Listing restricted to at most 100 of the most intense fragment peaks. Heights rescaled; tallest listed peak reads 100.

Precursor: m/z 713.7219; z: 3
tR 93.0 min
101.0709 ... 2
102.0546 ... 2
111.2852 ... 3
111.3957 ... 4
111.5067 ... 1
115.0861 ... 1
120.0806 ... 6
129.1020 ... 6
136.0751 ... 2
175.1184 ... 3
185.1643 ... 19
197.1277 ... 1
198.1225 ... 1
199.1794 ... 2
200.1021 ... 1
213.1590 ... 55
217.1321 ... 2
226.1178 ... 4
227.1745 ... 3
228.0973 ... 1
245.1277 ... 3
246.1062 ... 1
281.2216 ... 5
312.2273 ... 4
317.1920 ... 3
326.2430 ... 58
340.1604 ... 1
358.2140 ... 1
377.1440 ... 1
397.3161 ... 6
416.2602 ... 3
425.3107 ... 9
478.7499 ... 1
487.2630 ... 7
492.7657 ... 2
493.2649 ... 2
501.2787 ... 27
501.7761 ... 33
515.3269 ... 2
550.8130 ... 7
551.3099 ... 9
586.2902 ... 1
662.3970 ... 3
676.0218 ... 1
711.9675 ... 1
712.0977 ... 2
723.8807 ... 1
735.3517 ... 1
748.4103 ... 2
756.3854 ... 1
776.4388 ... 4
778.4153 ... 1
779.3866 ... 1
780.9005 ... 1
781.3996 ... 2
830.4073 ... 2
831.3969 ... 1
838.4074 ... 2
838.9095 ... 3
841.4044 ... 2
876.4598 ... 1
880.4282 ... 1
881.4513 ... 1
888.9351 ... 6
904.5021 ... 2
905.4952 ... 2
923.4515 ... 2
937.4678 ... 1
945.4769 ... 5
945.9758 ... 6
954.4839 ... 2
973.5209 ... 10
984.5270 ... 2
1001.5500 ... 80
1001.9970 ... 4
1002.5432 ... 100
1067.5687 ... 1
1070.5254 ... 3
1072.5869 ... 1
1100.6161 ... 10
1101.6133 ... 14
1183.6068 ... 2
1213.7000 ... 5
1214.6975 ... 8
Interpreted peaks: [(973.5209, "y9"), (487.2630, "y9++"), (120.0806, "immonium F"), (317.1920, "y3"), (416.2602, "y4"), (175.1184, "y1"), (748.4103, "y7"), (954.4839, "b9"), (102.0546, "immonium E"), (841.4044, "b8"), (101.0709, "immonium Q"), (1067.5687, "b10"), (937.4678, "b9-NH3"), (1072.5869, "y10"), (478.7499, "y9-NH3++"), (876.4598, "y8")]
Top hit: GELQEGQVLIVPQNFAVAAR, 70%

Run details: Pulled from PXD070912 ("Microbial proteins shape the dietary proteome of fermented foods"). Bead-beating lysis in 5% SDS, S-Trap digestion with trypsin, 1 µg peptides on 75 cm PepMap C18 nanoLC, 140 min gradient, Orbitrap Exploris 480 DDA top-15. Experimental condition: material: tempeh; extract: SDS lysate, S-Trap tryptic peptides. Protease used: trypsin. Data were collected with HCD fragmentation on Orbitrap Exploris 480.